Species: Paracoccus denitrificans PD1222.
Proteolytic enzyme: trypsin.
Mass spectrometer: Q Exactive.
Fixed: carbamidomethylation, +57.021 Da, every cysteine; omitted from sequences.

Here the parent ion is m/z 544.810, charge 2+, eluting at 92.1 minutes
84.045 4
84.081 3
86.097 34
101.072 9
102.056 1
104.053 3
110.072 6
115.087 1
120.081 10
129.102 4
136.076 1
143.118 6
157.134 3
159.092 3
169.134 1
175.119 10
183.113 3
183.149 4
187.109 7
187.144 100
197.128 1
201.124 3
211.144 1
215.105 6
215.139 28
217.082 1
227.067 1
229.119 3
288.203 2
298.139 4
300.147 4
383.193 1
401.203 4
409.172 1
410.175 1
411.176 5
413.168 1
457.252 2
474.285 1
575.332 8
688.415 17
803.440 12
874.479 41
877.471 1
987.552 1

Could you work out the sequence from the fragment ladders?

Neutral mass 1087.605 Da (precursor m/z 544.810, 2+).

Here is the y series, read from the C-terminus and starting from water plus a proton (19.018):
y1 175.119: +156.101 = R
y2 288.203: +113.084 = L/I
y3 474.285: +186.082 = W
y4 575.332: +101.047 = T
y5 688.415: +113.083 = L/I
y6 803.440: +115.025 = D
y7 874.479: +71.039 = A
Difference between MH+ and the last y ion: 214.13 = a gap that could be L/I + T

Start at 1.007 (a proton) and follow the b series from the N-terminus:
b2 215.139: +214.132 = a gap that could be L/I + T
b? 401.203: +186.064 = a gap that could be W, or A + D, or E + G

Together the steps give <gap 214.132>ADLTWLR, with each open stretch written as its mass. Mass does not tell L from I, so L stands for either.

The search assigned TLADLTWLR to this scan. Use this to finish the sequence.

- TL: calculated 214.132, observed 214.132
The peptide's calculated mass is 1087.603 Da.

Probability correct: 99%
Assignments:
a2	187.144
y7	874.479
imm. L/I	86.097
b2	215.139
y5	688.415
y6	803.440
y1	175.119
y4	575.332
b4	401.203
imm. W	159.092
internal-DL-CO	201.124
internal-DL	229.119
y2	288.203
y3-NH3	457.252
b4-H2O	383.193
y3	474.285
b2-H2O	197.128